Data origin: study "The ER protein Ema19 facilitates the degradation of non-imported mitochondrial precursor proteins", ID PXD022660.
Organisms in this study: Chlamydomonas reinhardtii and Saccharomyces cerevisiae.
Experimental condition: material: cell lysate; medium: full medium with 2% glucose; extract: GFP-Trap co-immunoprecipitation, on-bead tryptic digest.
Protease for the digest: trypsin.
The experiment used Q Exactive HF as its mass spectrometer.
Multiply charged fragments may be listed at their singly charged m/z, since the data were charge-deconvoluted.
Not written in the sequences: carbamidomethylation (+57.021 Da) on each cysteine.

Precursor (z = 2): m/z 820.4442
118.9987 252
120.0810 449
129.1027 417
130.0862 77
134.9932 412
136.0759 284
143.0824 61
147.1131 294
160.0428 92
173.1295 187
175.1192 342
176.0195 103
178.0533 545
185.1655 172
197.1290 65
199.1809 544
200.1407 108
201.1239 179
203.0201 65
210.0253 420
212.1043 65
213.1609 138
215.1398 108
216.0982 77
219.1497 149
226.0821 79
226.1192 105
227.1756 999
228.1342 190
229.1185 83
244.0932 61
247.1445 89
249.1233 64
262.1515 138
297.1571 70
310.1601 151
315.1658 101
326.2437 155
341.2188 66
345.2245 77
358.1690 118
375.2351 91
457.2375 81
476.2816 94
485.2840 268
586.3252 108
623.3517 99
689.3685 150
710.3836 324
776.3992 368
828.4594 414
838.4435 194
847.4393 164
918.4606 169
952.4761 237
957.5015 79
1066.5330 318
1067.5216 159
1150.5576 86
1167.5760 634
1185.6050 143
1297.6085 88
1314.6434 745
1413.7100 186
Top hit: LLVFTNNQSFTLSR [99%]
Formula: C74H118N20O22; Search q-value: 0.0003; Protein: Dihydrosphingosine 1-phosphate phosphatase LCB3 (LCB3, P47013); Location: 55-68
Annotated peaks:
118.9987 252 none
120.0810 449 immonium F
129.1027 417 none
130.0862 77 none
134.9932 412 none
136.0759 284 none
143.0824 61 none
147.1131 294 none
160.0428 92 none
173.1295 187 internal LS-CO
175.1192 342 y1
176.0195 103 none
178.0533 545 none
185.1655 172 internal LV-CO
197.1290 65 internal TL-H2O
199.1809 544 a2
200.1407 108 none
201.1239 179 internal LS
203.0201 65 none
210.0253 420 none
212.1043 65 none
213.1609 138 internal LV
215.1398 108 internal TL
216.0982 77 internal TN
219.1497 149 internal VF-CO
226.0821 79 none
226.1192 105 none
227.1756 999 b2
228.1342 190 none
229.1185 83 none
244.0932 61 none
247.1445 89 internal VF
249.1233 64 internal FT
262.1515 138 y2
297.1571 70 none
310.1601 151 none
315.1658 101 none
326.2437 155 b3
341.2188 66 none
345.2245 77 none
358.1690 118 none
375.2351 91 y3
457.2375 81 none
476.2816 94 y4
485.2840 268 none
586.3252 108 none
623.3517 99 y5
689.3685 150 none
710.3836 324 y6
776.3992 368 none
828.4594 414 none
838.4435 194 y7
847.4393 164 none
918.4606 169 none
952.4761 237 none
957.5015 79 none
1066.5330 318 y9
1067.5216 159 none
1150.5576 86 y10-NH3
1167.5760 634 y10
1185.6050 143 none
1297.6085 88 y11-NH3
1314.6434 745 y11
1413.7100 186 y12